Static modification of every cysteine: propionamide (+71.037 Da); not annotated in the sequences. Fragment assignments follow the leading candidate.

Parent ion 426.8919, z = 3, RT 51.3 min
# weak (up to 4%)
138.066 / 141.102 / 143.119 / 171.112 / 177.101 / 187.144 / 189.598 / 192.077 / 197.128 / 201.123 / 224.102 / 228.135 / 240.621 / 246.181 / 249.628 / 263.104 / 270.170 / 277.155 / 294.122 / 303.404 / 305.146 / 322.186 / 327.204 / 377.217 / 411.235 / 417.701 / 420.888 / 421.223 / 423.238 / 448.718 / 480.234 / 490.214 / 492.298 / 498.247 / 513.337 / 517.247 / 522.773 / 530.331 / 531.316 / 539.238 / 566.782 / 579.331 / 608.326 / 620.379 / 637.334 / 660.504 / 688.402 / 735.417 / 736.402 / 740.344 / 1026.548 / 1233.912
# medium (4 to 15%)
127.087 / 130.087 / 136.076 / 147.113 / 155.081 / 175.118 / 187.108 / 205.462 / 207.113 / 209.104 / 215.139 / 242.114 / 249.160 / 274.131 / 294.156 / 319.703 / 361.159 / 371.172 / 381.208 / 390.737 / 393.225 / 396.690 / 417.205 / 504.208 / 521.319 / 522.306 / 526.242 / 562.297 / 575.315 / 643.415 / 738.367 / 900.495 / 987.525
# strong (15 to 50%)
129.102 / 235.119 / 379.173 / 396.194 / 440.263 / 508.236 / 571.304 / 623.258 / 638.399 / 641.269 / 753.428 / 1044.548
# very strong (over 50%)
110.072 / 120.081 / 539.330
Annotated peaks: 175.118 (y1), 539.330 (y5), 270.170 (y5^2), 638.399 (y6), 319.703 (y6^2), 393.225 (y7^2), 571.304 (y11^2), 381.208 (y11^3), 209.104 (b2), 641.269 (b6), 740.344 (b7), 522.306 (y5-NH3), 562.297 (y11-H2O^2), 623.258 (b6-H2O), 420.888 (prec-H2O^3), 421.223 (prec-NH3^3), 110.072 (imm. H)
Candidate sequences:
1. HAGDLM(ox)VPLGPR 0.95
Calculated monoisotopic mass: 1277.6550 Da | Error: -0.9 ppm | Share of listed intensity explained: 34% | Backbone bonds with an ion: 6 of 11 | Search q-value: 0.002 | Neutral mass: 1277.654 Da

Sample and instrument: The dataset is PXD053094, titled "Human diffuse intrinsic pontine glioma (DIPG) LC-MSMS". The sample was sourced from Homo sapiens. Sample details: material: anti-Flag immunoprecipitate from whole-cell lysate; extract: Flag affinity pull-down, SDS-PAGE gel bands. The digest was prepared with trypsin. Measured on Q Exactive HF (HCD).